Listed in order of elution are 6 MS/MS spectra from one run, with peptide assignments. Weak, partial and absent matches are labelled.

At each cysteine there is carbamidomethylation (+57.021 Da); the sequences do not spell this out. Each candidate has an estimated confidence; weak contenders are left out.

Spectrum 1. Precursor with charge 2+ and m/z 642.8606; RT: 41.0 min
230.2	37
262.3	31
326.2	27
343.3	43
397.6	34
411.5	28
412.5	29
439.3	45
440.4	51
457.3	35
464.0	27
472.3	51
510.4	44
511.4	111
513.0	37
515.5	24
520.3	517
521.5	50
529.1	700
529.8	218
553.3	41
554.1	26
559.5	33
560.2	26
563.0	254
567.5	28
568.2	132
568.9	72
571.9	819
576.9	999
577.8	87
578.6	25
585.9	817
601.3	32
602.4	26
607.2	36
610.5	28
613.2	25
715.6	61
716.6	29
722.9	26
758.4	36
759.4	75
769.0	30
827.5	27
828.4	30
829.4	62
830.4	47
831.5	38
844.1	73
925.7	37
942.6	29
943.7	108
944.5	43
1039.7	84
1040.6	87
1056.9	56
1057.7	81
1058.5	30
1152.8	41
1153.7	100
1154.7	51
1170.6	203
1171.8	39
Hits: no confident match

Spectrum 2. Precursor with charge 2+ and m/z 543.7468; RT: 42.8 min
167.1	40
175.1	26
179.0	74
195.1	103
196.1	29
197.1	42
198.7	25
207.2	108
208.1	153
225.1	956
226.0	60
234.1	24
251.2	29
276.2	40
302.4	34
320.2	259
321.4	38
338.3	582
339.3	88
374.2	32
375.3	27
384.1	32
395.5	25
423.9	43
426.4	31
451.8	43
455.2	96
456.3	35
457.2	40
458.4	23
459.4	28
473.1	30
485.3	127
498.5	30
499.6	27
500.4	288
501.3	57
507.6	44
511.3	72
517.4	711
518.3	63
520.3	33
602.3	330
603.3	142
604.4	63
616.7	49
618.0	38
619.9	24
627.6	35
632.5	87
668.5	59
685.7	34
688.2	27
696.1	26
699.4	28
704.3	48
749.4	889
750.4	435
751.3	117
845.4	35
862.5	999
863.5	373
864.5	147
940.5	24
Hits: unknown

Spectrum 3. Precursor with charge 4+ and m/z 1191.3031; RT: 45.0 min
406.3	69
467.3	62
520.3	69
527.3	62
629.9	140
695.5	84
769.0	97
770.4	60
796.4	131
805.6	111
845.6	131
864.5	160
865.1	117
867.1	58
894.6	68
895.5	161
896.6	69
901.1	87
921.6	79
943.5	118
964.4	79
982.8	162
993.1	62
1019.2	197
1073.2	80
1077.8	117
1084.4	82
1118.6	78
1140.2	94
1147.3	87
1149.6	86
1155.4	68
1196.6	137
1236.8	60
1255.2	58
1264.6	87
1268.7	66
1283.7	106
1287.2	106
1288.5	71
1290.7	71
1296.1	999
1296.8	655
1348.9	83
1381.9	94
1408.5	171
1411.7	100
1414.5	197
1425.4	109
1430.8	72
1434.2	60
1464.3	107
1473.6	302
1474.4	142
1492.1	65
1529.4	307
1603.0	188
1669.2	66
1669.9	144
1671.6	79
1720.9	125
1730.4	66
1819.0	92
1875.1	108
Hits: unidentified

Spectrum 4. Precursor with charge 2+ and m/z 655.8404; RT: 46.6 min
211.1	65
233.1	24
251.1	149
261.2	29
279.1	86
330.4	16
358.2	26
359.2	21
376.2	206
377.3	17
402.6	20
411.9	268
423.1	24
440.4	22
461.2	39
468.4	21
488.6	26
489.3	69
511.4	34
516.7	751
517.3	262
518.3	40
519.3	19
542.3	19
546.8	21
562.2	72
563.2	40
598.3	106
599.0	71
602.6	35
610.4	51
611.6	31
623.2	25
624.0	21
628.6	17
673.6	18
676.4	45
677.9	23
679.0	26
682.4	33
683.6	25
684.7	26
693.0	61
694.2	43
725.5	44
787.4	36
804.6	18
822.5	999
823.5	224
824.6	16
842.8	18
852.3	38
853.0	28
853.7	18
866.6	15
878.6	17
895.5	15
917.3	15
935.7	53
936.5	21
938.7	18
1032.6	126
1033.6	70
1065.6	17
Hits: no reliable match

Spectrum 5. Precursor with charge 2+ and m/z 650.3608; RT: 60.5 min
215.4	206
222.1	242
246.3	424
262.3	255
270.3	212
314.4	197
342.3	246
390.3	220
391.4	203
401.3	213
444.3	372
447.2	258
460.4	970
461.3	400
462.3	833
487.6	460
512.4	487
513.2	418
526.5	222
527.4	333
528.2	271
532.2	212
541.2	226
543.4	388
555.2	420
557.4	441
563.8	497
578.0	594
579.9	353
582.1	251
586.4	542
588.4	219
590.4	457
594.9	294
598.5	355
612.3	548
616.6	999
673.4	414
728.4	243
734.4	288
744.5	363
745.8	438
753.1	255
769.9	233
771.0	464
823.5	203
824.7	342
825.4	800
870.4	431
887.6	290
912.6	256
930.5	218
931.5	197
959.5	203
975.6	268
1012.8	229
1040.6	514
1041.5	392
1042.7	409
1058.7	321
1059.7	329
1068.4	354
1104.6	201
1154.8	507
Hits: no confident match

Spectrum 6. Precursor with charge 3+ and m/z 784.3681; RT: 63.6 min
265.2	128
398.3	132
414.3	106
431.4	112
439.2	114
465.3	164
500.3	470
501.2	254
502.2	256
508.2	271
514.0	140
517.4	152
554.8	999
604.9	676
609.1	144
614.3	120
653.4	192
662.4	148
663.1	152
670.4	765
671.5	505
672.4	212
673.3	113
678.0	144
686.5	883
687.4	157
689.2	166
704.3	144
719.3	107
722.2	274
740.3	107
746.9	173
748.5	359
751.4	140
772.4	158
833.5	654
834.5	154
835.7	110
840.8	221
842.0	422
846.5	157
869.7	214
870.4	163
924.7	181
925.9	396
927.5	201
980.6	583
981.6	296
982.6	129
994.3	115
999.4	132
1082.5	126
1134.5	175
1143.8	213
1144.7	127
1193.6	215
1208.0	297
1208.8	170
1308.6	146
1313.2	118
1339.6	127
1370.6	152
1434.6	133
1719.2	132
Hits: no peptide assigned

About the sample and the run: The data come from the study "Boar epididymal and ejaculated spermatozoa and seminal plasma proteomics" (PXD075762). The sample originates from Sus scrofa domesticus. Experimental condition: strain: Pietrain; material: ejaculated spermatozoa; health: mature fertile; fraction: gel band 17; extract: SDS extraction, SDS-PAGE in-gel tryptic digest. Enzymatic digestion was performed using trypsin. The instrument was LTQ Orbitrap Velos, and the fragmentation method was CID. Fragment m/z values are accurate only to about 0.5.